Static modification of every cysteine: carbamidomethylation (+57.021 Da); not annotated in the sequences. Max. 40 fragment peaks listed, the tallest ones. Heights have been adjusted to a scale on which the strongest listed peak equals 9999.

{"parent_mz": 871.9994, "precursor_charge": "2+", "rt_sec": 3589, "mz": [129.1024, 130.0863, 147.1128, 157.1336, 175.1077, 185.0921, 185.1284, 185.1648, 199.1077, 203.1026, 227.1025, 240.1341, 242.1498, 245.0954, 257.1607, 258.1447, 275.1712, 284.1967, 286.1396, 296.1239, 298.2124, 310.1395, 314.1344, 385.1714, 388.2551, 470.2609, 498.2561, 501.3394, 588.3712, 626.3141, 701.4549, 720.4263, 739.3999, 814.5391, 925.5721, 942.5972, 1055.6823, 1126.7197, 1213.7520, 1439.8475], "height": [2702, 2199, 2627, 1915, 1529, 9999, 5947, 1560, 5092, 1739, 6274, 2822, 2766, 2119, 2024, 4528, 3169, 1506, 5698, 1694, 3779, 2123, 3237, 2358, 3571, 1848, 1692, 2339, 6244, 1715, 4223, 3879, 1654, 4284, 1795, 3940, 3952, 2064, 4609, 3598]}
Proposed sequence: TTTPESALQLLSLLQK [99%]
Elemental formula: C77H135N19O26
Bonds covered: 13 of 15
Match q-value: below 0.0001
Protein match: Membrane protein (VSAL_I1825, B6ENL7)
Species: Aliivibrio salmonicida
Observed mass: 1741.984 Da
Residues the ladder does not order: P4-E5
Peaks accounted for:
185.0921,b2-H2O+
227.1025,internal PE
588.3712,y5+
185.1284,internal AL
286.1396,b3-H2O+
199.1077,internal TP
1213.7520,y11+
258.1447,y2-NH3+
814.5391,y7+
701.4549,y6+
1055.6823,y9+
942.5972,y8+
720.4263,y13++
1439.8475,y13+
388.2551,y3+
314.1344,internal PES
275.1712,y2+
242.1498,internal LQ
129.1024,y1-H2O+
147.1128,y1+
385.1714,internal PESA
501.3394,y4+
130.0863,y1-NH3+
1126.7197,y10+
257.1607,y2-H2O+
157.1336,internal AL-CO
925.5721,y8-NH3+
203.1026,b2+
626.3141,internal PESALQ
296.1239,internal PES-H2O
498.2561,internal PESAL
175.1077,a2+

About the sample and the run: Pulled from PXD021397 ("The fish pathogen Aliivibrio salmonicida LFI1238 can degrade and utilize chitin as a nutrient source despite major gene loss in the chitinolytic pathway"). The sample originates from Aliivibrio salmonicida LFI1238. Sample details: strain: LFI1238; medium: minimal medium with 1% beta-chitin as sole carbon source; time: mid-exponential phase. Peptides were generated by digestion with trypsin. Fragment spectra were generated by HCD and measured on Q Exactive.